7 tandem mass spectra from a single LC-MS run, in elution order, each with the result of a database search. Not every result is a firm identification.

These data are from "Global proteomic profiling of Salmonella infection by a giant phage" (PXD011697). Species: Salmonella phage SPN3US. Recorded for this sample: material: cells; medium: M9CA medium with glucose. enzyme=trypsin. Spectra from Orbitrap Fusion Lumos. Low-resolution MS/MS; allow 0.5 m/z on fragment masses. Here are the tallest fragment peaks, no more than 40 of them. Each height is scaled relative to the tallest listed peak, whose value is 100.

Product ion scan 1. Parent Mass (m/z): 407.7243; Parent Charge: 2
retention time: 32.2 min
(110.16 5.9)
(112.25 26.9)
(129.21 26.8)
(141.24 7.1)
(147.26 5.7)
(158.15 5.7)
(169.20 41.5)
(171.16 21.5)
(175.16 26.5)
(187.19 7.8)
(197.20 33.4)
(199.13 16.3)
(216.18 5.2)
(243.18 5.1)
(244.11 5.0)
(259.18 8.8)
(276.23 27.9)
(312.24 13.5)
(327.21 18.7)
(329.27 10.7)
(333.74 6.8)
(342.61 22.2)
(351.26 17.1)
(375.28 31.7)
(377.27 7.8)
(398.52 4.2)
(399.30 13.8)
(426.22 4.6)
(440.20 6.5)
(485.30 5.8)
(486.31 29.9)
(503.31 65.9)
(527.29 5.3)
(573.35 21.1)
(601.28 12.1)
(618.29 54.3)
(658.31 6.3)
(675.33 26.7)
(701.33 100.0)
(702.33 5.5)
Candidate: [+26.0157]-IGDQVTR (prob. 75%)
Labelled peaks: 175.16 y1+; 276.23 y2+; 375.28 y3+; 503.31 y4+; 618.29 y5+; 675.33 y6+; 197.20 b2+; 312.24 b3+; 440.20 b4+; 158.15 y1-NH3+; 259.18 y2-NH3+; 485.30 y4-H2O+; 486.31 y4-NH3+; 243.18 y4-H2O++; 601.28 y5-NH3+; 658.31 y6-NH3+; 329.27 y6-H2O++; 112.25 a1+; 169.20 a2+

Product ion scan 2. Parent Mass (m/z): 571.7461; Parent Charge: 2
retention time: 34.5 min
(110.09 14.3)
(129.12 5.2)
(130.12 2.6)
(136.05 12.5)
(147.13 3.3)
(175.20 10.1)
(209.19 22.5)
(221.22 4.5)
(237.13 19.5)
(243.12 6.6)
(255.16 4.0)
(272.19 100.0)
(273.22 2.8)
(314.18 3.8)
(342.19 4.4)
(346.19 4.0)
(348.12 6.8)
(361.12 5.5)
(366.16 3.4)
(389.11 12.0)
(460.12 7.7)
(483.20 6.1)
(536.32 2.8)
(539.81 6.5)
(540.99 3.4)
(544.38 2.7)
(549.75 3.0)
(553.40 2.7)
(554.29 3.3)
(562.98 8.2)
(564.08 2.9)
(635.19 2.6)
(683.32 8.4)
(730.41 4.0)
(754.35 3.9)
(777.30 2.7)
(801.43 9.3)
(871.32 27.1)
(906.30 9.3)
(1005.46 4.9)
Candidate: HVEGW[+31.9898]DDPR (prob. 85%)
Matched intensity: 62%
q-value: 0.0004
Labelled peaks: 175.20 y1+; 272.19 y2+; 777.30 y6+; 389.11 y6++; 906.30 y7+; 1005.46 y8+; 237.13 b2+; 366.16 b3+; 871.32 b7+; 255.16 y2-NH3+; 348.12 b3-H2O+; 209.19 a2+; 562.98 precursor-H2O++

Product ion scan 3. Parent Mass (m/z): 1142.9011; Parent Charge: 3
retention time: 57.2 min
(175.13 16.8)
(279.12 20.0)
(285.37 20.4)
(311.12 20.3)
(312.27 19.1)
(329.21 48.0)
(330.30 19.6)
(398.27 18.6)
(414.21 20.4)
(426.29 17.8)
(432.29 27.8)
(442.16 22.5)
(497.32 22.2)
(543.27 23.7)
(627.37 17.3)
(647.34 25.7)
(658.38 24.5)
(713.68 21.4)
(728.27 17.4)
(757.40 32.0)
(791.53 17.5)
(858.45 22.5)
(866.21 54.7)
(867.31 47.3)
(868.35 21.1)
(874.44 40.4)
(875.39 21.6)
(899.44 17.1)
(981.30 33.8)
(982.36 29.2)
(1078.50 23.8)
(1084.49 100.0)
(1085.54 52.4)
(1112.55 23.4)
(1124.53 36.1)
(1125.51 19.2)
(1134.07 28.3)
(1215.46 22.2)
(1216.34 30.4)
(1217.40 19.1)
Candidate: KSLIAGHM[+15.9949]TEIMQLLN[+0.9840]LDLSDDSLMETPHR with an M+1 precursor (prob. 30%); or KSLIAGHM[+15.9949]TEIMQLLNLDLSDDSLMETPHR with an M+2 precursor (prob. 25%); or KSLIAGHM[+15.9949]TEIMQ[+0.9840]LLNLDLSDDSLMETPHR with an M+1 precursor (prob. 5%); or KSLIAGHMTEIM[+15.9949]QLLNLDLSDDSLMETPHR with an M+2 precursor (prob. 5%)
Labelled peaks, assuming the first: 175.13 y1+; 858.45 y22+++; 329.21 b3+; 1084.49 b10+; 899.44 b16++; 311.12 b3-H2O+; 414.21 a4+; 442.16 b4+ or y7++; 543.27 y9++ or b10++

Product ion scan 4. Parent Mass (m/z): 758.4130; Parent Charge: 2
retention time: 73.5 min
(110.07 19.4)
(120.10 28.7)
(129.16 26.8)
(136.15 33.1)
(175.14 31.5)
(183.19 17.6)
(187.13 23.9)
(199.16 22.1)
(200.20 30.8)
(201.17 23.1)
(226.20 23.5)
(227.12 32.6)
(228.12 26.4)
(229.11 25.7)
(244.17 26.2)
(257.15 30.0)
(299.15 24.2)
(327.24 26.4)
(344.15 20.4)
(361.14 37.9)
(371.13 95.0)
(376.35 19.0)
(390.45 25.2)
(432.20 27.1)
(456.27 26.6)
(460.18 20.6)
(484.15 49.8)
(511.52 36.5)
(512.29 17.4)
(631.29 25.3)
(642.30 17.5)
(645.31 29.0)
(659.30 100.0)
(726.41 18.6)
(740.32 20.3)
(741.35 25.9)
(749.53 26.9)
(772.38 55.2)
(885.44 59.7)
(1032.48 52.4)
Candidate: [+26.0157]-TENLFILPASQTR (prob. 85%)
Matched intensity: 48%
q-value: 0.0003
Labelled peaks: 175.14 y1+; 659.30 y6+; 772.38 y7+; 885.44 y8+; 1032.48 y9+; 257.15 b2+; 371.13 b3+; 484.15 b4+; 631.29 b5+; 642.30 y6-NH3+; 726.41 b6-H2O+; 456.27 a4+; 749.53 precursor-H2O++; 120.10 imm(F)

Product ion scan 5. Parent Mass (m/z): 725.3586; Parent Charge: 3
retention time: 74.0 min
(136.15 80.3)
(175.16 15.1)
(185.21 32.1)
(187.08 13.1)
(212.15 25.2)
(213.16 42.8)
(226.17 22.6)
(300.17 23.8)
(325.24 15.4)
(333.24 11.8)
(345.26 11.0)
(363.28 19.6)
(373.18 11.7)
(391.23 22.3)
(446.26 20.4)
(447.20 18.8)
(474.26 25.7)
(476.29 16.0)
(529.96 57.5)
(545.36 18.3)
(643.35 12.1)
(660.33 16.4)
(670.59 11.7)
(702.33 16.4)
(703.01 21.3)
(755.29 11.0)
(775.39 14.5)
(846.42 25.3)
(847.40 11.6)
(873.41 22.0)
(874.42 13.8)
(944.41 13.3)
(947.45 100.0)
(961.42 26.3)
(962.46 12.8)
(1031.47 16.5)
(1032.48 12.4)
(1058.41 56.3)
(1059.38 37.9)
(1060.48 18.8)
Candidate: LVLEGAN[+0.9840]GPTYPDADDVLASR (prob. 40%)
Labelled peaks: 175.16 y1+; 333.24 y3+; 446.26 y4+; 545.36 y5+; 660.33 y6+; 775.39 y7+; 846.42 y8+; 961.42 y9+; 1058.41 y10+; 529.96 y10++; 1031.47 y20++; 213.16 b2+; 755.29 b8+; 643.35 y6-NH3+; 944.41 y9-NH3+; 185.21 a2+; 136.15 imm(Y); 847.40 y8+ isotope; 962.46 y9+ isotope; 1059.38 y10+ isotope

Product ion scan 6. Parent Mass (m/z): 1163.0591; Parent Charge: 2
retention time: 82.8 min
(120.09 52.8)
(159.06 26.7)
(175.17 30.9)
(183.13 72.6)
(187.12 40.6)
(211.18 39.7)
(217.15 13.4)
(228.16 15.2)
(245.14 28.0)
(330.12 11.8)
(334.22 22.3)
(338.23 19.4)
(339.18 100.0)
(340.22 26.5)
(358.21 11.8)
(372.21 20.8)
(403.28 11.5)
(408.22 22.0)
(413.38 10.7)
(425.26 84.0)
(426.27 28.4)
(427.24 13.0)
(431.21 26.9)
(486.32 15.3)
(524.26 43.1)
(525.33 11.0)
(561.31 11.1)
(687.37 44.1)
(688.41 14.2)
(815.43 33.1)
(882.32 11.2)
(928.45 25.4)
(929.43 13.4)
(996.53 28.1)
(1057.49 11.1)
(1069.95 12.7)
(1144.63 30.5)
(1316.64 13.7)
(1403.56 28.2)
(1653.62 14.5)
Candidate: SVFPIQSYSGN[+0.9840]SELQYVSYR (prob. 98%)
Matched intensity: 64%
Labelled peaks: 175.17 y1+; 338.23 y2+; 425.26 y3+; 524.26 y4+; 687.37 y5+; 815.43 y6+; 928.45 y7+; 1057.49 y8+; 1144.63 y9+; 1316.64 y11+; 1403.56 y12+; 1653.62 y14+; 996.53 y17++; 1069.95 y18++; 187.12 b2+; 334.22 b3+; 431.21 b4+; 408.22 y3-NH3+; 413.38 b4-H2O+; 159.06 a2+; 403.28 a4+; 120.09 imm(F); 426.27 y3+ isotope; 525.33 y4+ isotope; 688.41 y5+ isotope; 929.43 y7+ isotope

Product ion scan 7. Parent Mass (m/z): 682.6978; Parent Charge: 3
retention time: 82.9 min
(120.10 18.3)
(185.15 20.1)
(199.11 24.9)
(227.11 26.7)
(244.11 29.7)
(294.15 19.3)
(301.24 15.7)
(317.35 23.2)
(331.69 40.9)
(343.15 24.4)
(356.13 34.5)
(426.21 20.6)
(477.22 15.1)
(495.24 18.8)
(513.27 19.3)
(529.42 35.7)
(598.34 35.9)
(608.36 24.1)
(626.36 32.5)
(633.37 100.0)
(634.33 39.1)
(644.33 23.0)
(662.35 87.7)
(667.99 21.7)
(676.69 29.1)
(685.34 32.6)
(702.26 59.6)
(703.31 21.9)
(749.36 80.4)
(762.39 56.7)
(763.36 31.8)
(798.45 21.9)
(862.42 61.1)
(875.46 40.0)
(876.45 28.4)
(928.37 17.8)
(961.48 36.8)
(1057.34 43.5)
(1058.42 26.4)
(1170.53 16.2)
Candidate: ENVTSIIGN[+0.9840]GVVLSPSALM[+15.9949]K (prob. 80%)
Labelled peaks: 294.15 y2+; 662.35 y6+; 331.69 y6++; 749.36 y7+; 862.42 y8+; 961.48 y9+; 702.26 y14++; 244.11 b2+; 343.15 b3+; 644.33 b6+; 227.11 b2-NH3+; 426.21 b4-H2O+; 513.27 b5-H2O+; 626.36 b6-H2O+; 676.69 precursor-H2O+++